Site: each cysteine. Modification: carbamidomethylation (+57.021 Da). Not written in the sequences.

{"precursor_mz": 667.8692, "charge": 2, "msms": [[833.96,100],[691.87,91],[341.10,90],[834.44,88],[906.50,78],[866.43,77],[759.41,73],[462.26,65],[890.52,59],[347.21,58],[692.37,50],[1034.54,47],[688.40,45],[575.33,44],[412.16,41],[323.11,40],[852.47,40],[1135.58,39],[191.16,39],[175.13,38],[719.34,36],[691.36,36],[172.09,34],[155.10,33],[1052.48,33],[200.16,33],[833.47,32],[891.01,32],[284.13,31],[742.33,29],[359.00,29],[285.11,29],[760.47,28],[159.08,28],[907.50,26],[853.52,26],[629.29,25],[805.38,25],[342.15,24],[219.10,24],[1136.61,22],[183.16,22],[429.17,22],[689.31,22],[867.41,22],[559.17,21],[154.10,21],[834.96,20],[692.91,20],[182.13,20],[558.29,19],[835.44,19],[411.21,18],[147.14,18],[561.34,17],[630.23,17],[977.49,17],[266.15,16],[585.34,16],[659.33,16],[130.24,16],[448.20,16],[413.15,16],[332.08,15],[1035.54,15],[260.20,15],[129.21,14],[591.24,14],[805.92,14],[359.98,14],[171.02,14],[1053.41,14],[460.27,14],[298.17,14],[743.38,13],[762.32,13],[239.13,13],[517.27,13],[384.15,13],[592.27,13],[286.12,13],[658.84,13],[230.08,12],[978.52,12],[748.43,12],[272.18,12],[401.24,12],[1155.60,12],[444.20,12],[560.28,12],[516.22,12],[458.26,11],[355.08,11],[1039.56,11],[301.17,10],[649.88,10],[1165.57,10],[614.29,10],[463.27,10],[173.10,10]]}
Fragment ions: [(147.14, "y1 +K"), (260.20, "y2 +L"), (347.21, "y3 +S"), (462.26, "y4 +D"), (575.33, "y5 +I"), (688.40, "y6 +L"), (759.41, "y7 +A"), (906.50, "y8 +F"), (977.49, "y9 +A"), (1034.54, "y10 +G"), (1135.58, "y11 +T"), (200.16, "b2 +QA"), (301.17, "b3 +T"), (429.17, "b5 +GA"), (444.20, "y4-H2O"), (182.13, "b2-H2O"), (284.13, "b3-NH3"), (341.10, "b4-NH3"), (411.21, "b5-H2O"), (412.16, "b5-NH3"), (629.29, "b7-H2O"), (742.33, "b8-H2O"), (172.09, "a2"), (401.24, "a5"), (558.29, "b6-H2O or y5-NH3"), (658.84, "p-H2O++"), (413.15, "b5-NH3 isotope"), (463.27, "y4 isotope"), (689.31, "y6 isotope"), (907.50, "y8 isotope"), (978.52, "y9 isotope"), (1035.54, "y10 isotope"), (1136.61, "y11 isotope")]
Match: QATGAFALIDSLK
Confidence in the match: almost certain, 99%
Modified residues: none | Chemical formula: C60H99N15O19 | Theoretical neutral mass: 1333.7242 Da | Matched intensity: 38% | Bonds covered: 11 of 12 | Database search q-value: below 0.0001 | From protein: Acetolactate synthase (Tery_2843, Q110Q7) | Organism: Trichodesmium erythraeum | Order not fixed by the main ion series: Q1-A2

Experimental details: Source organism: Trichodesmium erythraeum IMS101. Conditions of this sample: strain: IMS101. The proteins had been digested by trypsin. Tandem mass spectra were obtained on Orbitrap Fusion. Expect fragment mass errors of up to 0.5 m/z.